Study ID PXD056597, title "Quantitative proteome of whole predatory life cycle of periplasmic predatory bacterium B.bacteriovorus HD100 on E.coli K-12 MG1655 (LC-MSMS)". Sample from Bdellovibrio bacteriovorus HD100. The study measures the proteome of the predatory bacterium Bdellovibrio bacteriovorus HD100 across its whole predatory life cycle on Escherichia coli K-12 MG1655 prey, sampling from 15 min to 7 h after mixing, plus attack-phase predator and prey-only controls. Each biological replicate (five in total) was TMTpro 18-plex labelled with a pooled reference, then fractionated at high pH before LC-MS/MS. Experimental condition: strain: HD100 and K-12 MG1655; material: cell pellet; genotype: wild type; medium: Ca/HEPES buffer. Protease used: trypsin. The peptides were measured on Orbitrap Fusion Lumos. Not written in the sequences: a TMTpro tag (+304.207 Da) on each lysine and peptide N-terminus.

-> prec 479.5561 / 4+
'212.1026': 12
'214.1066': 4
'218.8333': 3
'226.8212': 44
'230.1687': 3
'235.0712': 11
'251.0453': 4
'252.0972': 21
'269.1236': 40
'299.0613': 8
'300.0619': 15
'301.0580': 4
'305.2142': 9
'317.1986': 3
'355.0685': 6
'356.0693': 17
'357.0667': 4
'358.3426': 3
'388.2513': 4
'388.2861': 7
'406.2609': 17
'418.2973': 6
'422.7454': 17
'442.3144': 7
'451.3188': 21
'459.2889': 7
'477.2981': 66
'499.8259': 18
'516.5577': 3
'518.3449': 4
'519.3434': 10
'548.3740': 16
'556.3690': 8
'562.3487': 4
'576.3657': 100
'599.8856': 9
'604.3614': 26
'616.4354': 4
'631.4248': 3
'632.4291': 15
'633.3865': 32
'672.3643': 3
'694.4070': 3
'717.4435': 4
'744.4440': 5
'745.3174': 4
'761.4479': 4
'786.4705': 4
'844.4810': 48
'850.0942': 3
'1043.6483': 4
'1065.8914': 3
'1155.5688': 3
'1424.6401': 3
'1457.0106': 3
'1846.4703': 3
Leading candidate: LGEISLDKK - firm, 99%
Modifications: only the fixed ones; Calculated monoisotopic mass: 1914.1971 Da; Explained intensity: 30%; Backbone bonds with an ion: 7 of 8; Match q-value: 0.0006; From protein: Branched-chain amino acid transport system substrate-binding protein (livJ, Q6MGQ1); Protein positions: 130-138; Species: Bdellovibrio bacteriovorus; Neutral mass: 1914.195 Da; Residues the ladder does not order: G2-E3
Fragment annotation: intact tag = 305.2142 | b1 = 418.2973 | y2^2+ = 442.3144 | y1 = 451.3188 | y3^2+ = 499.8259 | y4^2+ = 556.3690 | a3 = 576.3657 | y5^2+ = 599.8856 | b3 = 604.3614 | b4 = 717.4435 | b5-H2O = 786.4705